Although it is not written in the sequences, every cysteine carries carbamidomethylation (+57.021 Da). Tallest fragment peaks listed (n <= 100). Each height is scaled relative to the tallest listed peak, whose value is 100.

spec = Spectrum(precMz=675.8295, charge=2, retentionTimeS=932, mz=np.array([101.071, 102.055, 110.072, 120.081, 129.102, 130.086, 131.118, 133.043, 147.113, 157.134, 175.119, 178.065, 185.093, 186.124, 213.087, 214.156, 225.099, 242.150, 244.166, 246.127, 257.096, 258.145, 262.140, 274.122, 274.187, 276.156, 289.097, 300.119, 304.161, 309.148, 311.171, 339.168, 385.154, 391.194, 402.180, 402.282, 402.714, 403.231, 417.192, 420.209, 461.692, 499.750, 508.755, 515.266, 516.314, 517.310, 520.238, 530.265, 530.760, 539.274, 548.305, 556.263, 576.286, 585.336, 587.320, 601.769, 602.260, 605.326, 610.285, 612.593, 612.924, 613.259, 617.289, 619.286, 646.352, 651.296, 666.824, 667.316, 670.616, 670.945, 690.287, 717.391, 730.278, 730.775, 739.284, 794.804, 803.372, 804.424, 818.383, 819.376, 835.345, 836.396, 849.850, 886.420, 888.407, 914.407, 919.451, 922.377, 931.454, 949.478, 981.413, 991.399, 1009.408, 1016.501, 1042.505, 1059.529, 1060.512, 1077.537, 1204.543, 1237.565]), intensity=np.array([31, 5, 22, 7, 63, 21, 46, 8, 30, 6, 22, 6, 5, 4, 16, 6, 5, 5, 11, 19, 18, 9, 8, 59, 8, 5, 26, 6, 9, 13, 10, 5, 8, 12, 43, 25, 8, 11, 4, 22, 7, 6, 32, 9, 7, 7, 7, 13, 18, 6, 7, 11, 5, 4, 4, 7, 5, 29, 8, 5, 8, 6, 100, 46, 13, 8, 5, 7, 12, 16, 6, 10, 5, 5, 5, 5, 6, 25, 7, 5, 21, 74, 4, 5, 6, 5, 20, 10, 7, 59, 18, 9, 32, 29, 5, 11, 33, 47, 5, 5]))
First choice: LCQLCAGKGTDK
Estimated probability: 99%
Mods: only the fixed ones | Formula: C54H95N17O19S2 | Error: +1.0 ppm | Intensity explained: 49% | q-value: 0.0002 | Protein: Serotransferrin (TF, Q29443) | Location: 188-199 | Observed mass: 1349.644 Da | Residues whose order the peaks leave open: C5-A6, G9-T10
Interpreted peaks:
836.396	y8
129.102	y1-H2O
949.478	y9
274.122	b2
1077.537	y10
619.286	y11++
402.180	b3
1060.512	y10-NH3
101.071	imm. Q
147.113	y1
605.326	y6
289.097	int CQ
420.209	y4
130.086	y1-NH3
246.127	a2
530.760	y10-NH3++
530.265	y10-H2O++
1059.529	y10-H2O
515.266	b4
262.140	y2
610.285	y11-H2O++
133.043	imm. C(cam)
385.154	b3-NH3
818.383	y8-H2O
667.316	p-NH3++
931.454	b8
548.305	y5
539.274	y10++
214.156	int QL-CO
666.824	p-H2O++
1237.565	y11
242.150	int QL
1204.543	b11
186.124	int GK
587.320	y6-H2O
417.192	int CAGK

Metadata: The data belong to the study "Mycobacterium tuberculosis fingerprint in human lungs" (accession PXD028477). The study covers Homo sapiens and Mycobacterium tuberculosis H37Rv. EBC lyophilised; 35 µg protein in 5% SDS, TCEP/chloroacetamide, S-Trap trypsin digestion; nanoLC C18 50 cm, 60 min gradient, Q Exactive HF-X DDA top12 HCD; Mascot search against human and M. tuberculosis H37Rv. Sample conditions: material: exhaled breath condensate; extract: total protein, trypsin digest. The sample was digested using trypsin. Instrument | Q Exactive HF-X.